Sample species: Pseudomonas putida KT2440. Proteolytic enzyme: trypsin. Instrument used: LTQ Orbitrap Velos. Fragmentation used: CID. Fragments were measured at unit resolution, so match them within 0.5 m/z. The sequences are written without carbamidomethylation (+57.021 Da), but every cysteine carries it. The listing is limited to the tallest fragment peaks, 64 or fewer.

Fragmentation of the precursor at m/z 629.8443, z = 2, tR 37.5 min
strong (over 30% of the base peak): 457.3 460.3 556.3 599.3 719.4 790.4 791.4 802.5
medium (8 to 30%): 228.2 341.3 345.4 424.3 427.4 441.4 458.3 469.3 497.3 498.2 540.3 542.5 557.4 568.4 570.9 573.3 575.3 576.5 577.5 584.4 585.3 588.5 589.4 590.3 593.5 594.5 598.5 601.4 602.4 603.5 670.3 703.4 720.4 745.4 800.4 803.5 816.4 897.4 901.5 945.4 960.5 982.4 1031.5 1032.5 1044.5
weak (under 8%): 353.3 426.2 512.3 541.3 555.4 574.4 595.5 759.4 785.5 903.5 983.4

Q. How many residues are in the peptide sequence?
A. Length: 12 residues.

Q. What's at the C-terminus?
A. Arginine, written R.

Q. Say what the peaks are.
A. 457.3: y4 | 556.3: y5 +V | 719.4: y6 +Y | 790.4: y7 +A | 903.5: y8 +I | 960.5: y9 +G | 1031.5: y10 +A | 228.2: b2 +VQ | 469.3: b5 +AGI | 540.3: b6 +A | 703.4: b7 +Y | 802.5: b8 +V | 785.5: b8-17 | 441.4: a5 | 512.3: a6 | 458.3: y4 iso1 | 541.3: b6 iso1 | 557.4: y5 iso1 | 720.4: y6 iso1 | 791.4: y7 iso1 | 803.5: b8 iso1 | 1032.5: y10 iso1

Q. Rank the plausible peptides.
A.
- VQAGIAYVPQGR, 99%